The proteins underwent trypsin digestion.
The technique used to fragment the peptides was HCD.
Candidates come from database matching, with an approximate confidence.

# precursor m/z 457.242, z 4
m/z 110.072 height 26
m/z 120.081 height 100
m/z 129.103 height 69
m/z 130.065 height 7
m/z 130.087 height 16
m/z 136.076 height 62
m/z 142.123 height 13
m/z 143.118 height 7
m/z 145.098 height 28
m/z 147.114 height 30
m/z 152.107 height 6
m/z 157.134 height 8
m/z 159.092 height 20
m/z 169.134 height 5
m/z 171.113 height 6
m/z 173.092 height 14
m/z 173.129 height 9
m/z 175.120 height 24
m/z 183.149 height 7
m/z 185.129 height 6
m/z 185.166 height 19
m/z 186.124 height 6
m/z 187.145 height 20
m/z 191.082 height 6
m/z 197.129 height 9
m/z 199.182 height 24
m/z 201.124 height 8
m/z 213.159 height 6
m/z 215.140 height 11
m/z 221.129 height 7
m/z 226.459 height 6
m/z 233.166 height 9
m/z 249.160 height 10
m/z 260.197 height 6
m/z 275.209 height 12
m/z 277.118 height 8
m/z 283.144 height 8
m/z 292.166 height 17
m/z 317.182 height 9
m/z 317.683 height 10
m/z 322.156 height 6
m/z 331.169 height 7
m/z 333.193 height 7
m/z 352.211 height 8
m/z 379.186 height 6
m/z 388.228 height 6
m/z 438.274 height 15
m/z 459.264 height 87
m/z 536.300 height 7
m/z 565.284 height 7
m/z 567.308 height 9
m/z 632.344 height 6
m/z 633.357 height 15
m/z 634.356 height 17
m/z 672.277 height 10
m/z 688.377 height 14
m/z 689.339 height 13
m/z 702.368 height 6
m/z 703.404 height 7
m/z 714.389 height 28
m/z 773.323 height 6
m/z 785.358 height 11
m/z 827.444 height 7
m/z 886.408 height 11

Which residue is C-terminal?
Lysine, i.e. K.

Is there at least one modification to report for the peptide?
No modifications to list.

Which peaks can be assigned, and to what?
y1 147.114; y2 275.209; y3 438.274; y5 714.389; b2 215.140; b8 886.408; y1-H2O 129.103; y1-NH3 130.087; b2-H2O 197.129; a2 187.145; immonium H 110.072; immonium F 120.081; immonium Y 136.076

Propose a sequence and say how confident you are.
#1 LTAFDHSNLLFEYKK | confident, 99%

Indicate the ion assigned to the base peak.
m/z: 120.081 | Ion: immonium F | Description: the immonium ion of phenylalanine

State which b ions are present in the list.
b2 and b8.